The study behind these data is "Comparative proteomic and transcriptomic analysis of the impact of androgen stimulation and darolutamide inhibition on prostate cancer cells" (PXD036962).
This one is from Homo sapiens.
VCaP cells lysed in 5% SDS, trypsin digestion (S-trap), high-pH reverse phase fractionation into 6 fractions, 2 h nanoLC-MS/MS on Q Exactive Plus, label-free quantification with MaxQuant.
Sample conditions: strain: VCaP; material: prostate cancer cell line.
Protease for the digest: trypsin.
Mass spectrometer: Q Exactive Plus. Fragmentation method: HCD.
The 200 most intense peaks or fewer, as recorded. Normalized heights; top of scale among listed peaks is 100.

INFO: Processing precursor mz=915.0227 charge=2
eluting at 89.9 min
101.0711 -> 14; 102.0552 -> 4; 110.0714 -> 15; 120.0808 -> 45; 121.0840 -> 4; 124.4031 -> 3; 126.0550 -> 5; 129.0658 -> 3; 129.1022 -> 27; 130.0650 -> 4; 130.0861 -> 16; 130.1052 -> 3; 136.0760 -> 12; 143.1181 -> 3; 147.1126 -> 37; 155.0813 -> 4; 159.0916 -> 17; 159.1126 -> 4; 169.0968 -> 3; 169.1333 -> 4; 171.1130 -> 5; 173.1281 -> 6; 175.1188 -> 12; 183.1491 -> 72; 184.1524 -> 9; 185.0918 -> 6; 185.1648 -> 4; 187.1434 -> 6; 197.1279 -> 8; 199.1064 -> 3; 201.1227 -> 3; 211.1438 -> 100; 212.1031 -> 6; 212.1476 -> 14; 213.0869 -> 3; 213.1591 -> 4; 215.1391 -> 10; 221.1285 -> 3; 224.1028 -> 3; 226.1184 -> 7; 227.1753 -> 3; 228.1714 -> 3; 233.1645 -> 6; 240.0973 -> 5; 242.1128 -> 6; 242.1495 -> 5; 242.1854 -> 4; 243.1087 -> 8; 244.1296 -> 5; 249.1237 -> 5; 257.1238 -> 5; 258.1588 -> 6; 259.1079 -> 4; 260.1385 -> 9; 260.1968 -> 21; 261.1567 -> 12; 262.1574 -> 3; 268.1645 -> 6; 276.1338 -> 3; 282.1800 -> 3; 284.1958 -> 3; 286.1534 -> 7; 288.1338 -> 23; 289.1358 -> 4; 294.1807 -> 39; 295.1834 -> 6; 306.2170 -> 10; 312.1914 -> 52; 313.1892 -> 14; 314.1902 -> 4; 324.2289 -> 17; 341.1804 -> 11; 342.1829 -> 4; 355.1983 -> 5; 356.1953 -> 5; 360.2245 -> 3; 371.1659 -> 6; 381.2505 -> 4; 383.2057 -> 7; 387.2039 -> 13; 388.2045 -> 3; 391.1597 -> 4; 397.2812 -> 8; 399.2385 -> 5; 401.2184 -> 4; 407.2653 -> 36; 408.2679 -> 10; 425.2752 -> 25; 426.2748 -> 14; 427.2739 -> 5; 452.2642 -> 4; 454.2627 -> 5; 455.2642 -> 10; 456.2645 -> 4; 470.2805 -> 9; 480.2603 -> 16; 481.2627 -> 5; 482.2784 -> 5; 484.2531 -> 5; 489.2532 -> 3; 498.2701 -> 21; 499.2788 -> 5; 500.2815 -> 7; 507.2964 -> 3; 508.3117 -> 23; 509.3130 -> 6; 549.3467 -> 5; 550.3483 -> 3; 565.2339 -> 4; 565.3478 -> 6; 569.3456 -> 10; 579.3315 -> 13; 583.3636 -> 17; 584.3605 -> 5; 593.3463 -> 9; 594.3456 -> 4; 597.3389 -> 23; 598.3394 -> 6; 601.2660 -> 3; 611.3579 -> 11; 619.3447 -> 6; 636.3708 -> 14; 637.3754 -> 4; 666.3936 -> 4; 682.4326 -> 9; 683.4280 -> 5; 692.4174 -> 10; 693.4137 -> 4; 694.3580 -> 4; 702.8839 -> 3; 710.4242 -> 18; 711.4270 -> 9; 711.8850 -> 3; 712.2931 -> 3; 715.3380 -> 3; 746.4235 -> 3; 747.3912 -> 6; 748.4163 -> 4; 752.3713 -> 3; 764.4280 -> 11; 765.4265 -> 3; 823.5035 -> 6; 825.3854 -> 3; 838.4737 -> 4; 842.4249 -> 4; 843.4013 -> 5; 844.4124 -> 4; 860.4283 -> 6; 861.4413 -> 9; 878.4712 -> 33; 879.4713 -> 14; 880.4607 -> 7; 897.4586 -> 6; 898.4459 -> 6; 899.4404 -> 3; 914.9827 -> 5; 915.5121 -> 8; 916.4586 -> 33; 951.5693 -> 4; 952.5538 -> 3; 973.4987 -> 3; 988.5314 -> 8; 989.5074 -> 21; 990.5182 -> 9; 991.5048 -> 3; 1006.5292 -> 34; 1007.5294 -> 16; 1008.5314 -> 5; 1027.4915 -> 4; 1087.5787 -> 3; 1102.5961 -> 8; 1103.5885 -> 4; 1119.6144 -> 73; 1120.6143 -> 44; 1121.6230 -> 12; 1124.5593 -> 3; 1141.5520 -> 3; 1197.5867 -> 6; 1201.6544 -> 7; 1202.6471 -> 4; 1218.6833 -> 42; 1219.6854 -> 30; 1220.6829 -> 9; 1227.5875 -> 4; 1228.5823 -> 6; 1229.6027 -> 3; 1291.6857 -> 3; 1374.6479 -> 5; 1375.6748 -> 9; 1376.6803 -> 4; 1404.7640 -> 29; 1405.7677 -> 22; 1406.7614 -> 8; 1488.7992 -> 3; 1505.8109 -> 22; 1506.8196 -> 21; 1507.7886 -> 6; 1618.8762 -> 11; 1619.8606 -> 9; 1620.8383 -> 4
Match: LPLTWVLQNQQTFLK (99%)
Modified residues: none
Formula: C87H137N21O22
Theoretical neutral mass: 1828.0247 Da
Backbone bonds with an ion: 13 of 14
Protein: Transformation/transcription domain-associated protein (TRRAP, Q9Y4A5)
Neutral mass: 1828.031 Da
Order not shown by the fragments: L1-P2
Peak assignments: y1 +K = 147.1126 | y2 +L = 260.1968 | y3 +F = 407.2653 | y4 +T = 508.3117 | y5 +Q = 636.3708 | y6 +Q = 764.4280 | y7 +N = 878.4712 | y8 +Q = 1006.5292 | y9 +L = 1119.6144 | y10 +V = 1218.6833 | y11 +W = 1404.7640 | y11++ = 702.8839 | y12 +T = 1505.8109 | b2 +LP = 211.1438 | b3 +L = 324.2289 | b4 +T = 425.2752 | b5 +W = 611.3579 | b6 +V = 710.4242 | b7 +L = 823.5035 | b8 +Q = 951.5693 | y1-H2O = 129.1022 | y1-NH3 = 130.0861 | y2-H2O = 242.1854 | y5-NH3 = 619.3447 | y6-H2O = 746.4235 | y7-NH3 = 861.4413 | y8-NH3 = 989.5074 | y9-NH3 = 1102.5961 | y10-NH3 = 1201.6544 | b3-H2O = 306.2170 | b5-H2O = 593.3463 | b6-H2O = 692.4174 | a2 = 183.1491 | a4 = 397.2812 | a5 = 583.3636 | a6 = 682.4326 | VL-CO internal = 185.1648 | LT-CO internal = 187.1434 | LT-H2O internal = 197.1279 | VL internal = 213.1591 | LT internal = 215.1391 | TF-CO internal = 221.1285 | LQ internal = 242.1495 | QN internal = 243.1087 | TF internal = 249.1237 | QQ internal = 257.1238 | WV-CO internal = 258.1588 | TW-CO internal = 260.1385 | WV internal = 286.1534 | TW internal = 288.1338 | PLT-H2O internal = 294.1807 | PLT internal = 312.1914 | LQN internal = 356.1953 | QNQ internal = 371.1659 | LTW-H2O internal = 383.2057 | TWV internal = 387.2039 | WVL internal = 399.2385 | LTW internal = 401.2184 | VLQN internal = 455.2642 | LQNQ internal = 484.2531 | PLTW internal = 498.2701 | PLTWV internal = 597.3389 | imm Q = 101.0711 | imm F = 120.0808 | imm W = 159.0916 | imm F isotope = 121.0840 | y1-H2O isotope = 130.1052 | a2 isotope = 184.1524 | b2 isotope = 212.1476 | TW internal isotope = 289.1358 | PLT-H2O internal isotope = 295.1834 | TWV internal isotope = 388.2045 | y3 isotope = 408.2679 | b4 isotope = 426.2748 | b4 2nd isotope = 427.2739 | VLQN internal isotope = 456.2645 | y4 isotope = 509.3130 | b5-H2O isotope = 594.3456 | PLTWV internal isotope = 598.3394 | y5 isotope = 637.3754 | b6 isotope = 711.4270 | y6 isotope = 765.4265 | y7 isotope = 879.4713 | y8-NH3 isotope = 990.5182 | y8 isotope = 1007.5294 | y8 2nd isotope = 1008.5314 | y9 isotope = 1120.6143 | y9 2nd isotope = 1121.6230 | y10 isotope = 1219.6854 | y10 2nd isotope = 1220.6829 | y11 isotope = 1405.7677 | y11 2nd isotope = 1406.7614 | y12 isotope = 1506.8196